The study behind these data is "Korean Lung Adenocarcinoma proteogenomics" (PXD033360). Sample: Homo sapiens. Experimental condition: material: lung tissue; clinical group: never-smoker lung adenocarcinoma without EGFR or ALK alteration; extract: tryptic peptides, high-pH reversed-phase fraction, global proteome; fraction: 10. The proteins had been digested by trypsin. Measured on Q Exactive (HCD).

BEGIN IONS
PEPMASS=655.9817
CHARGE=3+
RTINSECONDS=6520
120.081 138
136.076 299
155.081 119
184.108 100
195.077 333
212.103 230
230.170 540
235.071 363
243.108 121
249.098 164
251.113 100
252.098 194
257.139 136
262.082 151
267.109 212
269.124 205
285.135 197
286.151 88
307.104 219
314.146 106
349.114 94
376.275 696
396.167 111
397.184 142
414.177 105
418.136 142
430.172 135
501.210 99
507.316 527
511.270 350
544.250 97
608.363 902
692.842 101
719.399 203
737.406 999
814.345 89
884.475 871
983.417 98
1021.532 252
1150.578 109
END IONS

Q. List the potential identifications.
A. NPGNQAAYEHFETMK(tmt) (99%)

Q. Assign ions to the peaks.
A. y4 = 737.406, y3 = 608.363, y5 = 884.475, y1 = 376.275, intact tag = 230.170, y2 = 507.316, y6^2+ = 511.270, b2-17 = 195.077, immonium Y = 136.076, y6 = 1021.532, b2 = 212.103, internal EH = 267.109, b3 = 269.124, y4-18 = 719.399, internal HF = 285.135, b3-17 = 252.098, internal EH-18 = 249.098, internal PGNQ = 397.184, immonium F = 120.081, internal HF-28 = 257.139, internal YEH = 430.172, internal NQ = 243.108, internal PG = 155.081, internal EHF-18 = 396.167, y7 = 1150.578, internal NQA = 314.146, internal EHF = 414.177, y9^2+ = 692.842, a2 = 184.108, b3-18 = 251.113, internal AYEH = 501.210

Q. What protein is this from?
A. Vinculin (VCL, P18206), residues 685 to 699.

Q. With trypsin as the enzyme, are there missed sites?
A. Zero missed sites.

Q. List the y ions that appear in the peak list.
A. y1, y2, y3, y4, y5, y6, y7 and y9.

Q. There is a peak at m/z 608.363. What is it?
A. m/z 608.363 corresponds to y3, i.e. the last 3 residues (TMK), charge 1+.